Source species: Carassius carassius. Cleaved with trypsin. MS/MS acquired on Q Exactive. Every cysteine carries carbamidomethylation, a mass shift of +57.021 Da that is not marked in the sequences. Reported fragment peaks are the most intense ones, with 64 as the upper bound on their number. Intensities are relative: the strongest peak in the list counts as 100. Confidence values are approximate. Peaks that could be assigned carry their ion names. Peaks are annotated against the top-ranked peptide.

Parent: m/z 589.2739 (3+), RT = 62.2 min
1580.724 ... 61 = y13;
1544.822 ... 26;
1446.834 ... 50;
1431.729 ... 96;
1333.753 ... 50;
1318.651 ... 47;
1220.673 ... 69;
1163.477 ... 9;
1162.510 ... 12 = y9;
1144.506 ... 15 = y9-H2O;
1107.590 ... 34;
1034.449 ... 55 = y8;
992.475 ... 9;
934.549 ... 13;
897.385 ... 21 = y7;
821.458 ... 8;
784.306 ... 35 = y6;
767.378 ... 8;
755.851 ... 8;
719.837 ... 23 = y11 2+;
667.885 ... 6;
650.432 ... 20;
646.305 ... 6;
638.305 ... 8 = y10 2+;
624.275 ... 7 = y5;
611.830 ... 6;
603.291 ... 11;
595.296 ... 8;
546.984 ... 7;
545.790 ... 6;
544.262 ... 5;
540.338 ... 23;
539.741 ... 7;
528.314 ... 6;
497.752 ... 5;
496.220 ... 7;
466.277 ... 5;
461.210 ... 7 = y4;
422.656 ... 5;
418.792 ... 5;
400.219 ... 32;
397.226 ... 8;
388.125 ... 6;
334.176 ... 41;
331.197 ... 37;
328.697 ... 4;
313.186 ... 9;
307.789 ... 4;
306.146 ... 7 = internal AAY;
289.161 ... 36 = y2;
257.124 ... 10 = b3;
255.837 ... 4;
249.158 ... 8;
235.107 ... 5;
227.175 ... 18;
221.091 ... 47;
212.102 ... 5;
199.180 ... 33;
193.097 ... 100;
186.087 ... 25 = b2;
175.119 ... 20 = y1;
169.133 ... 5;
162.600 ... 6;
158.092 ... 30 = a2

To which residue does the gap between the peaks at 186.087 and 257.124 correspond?
Gap: 71.037 | Match: alanine (A) | Residue mass: 71.037

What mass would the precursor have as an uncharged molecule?
In daltons, 1764.800, from (m/z − 1.00728) × 3.

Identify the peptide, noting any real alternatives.
NAAAYIQHLCYGDNR
Probability: 0.99

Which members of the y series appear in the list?
y1, y2, y4, y5, y6, y7, y8, y9, y10, y11 and y13.

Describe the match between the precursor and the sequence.
The theoretical m/z is 589.2740, which gives an error of -0.2 ppm.

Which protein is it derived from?
Plakophilin-4-like isoform X1 (LOC113093118, A0A6P6P1G9, Carassius auratus), residues 492 to 506; the same sequence is also encoded elsewhere (other genes: 1).